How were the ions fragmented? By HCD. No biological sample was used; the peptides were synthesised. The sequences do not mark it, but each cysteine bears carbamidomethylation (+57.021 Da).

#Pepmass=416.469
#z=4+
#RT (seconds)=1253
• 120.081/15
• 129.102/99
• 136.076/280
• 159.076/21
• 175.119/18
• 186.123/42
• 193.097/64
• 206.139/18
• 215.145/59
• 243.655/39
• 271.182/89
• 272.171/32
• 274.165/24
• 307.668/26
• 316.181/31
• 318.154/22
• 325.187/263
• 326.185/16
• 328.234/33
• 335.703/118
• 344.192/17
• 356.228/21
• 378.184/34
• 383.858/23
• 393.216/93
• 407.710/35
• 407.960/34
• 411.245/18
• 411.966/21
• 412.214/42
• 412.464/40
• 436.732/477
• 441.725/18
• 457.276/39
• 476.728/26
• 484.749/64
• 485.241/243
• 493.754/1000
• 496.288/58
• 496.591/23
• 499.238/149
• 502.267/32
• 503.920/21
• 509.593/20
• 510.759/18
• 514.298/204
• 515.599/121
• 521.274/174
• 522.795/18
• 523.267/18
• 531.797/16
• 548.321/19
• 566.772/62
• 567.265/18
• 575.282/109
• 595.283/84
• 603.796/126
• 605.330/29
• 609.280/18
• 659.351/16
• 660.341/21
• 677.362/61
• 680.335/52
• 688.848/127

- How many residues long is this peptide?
  15 residues in total.

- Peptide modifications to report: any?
  None.

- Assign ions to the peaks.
  175.12 [y1]; 272.17 [y2]; 271.18 [y4++]; 335.70 [y5++]; 393.22 [y6++]; 436.73 [y7++]; 493.75 [y8++]; 575.28 [y9++]; 383.86 [y9+++]; 603.80 [y10++]; 660.34 [y11++]; 688.85 [y12++]; 502.27 [y13+++]; 521.27 [y14+++]; 159.08 [b2]; 344.19 [b4]; 457.28 [b5]; 514.30 [b6]; 677.36 [b7]; 411.25 [y3-NH3]; 484.75 [y8-H2O++]; 485.24 [y8-NH3++]; 566.77 [y9-NH3++]; 595.28 [y10-NH3++]; 680.34 [y12-NH3++]; 326.19 [b4-H2O]; 496.29 [b6-H2O]; 659.35 [b7-H2O]; 411.97 [precursor-H2O++++]; 412.21 [precursor-NH3++++]; 186.12 [int GK]; 356.23 [int GKGL]; 136.08 [Imm-Y]; 412.46 [precursor-NH3++++ 13C]

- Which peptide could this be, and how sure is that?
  {"TGKGLGYNSDEIRPR": "secure, 99%"}

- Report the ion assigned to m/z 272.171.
  mz=272.171; ion=y2; description=the last 2 residues (PR), charge 1+

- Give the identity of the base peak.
  The peak at m/z 493.754 is assigned to y8++, which represents the last 8 residues (NSDEIRPR), charge 2+.

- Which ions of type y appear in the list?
  y1, y2, y4, y5, y6, y7, y8, y9, y10, y11, y12, y13 and y14.

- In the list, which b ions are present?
  b2, b4, b5, b6 and b7.